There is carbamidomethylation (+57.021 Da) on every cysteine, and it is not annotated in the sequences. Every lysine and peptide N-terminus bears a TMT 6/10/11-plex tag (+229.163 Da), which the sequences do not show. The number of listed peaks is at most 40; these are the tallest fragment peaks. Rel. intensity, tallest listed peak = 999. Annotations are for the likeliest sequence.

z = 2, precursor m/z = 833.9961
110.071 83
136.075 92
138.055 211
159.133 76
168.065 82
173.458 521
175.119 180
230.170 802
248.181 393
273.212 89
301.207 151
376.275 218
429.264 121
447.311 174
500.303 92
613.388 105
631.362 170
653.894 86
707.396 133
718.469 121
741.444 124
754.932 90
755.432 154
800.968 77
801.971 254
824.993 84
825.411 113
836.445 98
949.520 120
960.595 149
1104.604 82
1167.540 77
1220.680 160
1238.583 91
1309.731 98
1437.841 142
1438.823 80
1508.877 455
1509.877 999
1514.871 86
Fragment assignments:
ion	m/z
y1 +K	376.275
y2 +A	447.311
y4 +ME	707.396
y5 +E	836.445
y6 +L	949.520
y7²⁺ +K	653.894
b2 +MK	718.469
b4 +LE	960.595
b6 +ME	1220.680
precursor-H2O²⁺	824.993
whole tag	230.170
Match: MKLEMEAK - 0.99
Modifications: only the fixed ones; Elemental formula: C65[13C]12H134N13[15N]3O19S2; Theoretical neutral mass: 1665.9766 Da; Precursor error: +0.6 ppm; From protein: Unconventional myosin-VI (MYO6, Q9UM54); Residues: 956-963; Taxon: Homo sapiens

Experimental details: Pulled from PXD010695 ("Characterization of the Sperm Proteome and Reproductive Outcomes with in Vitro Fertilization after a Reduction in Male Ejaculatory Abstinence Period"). The biological source of the sample is Homo sapiens. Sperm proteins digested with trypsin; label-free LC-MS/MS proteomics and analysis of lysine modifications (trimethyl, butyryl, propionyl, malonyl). Sample conditions: material: sperm from semen; clinical group: normal. Enzyme: trypsin. These are HCD spectra acquired on Orbitrap Fusion.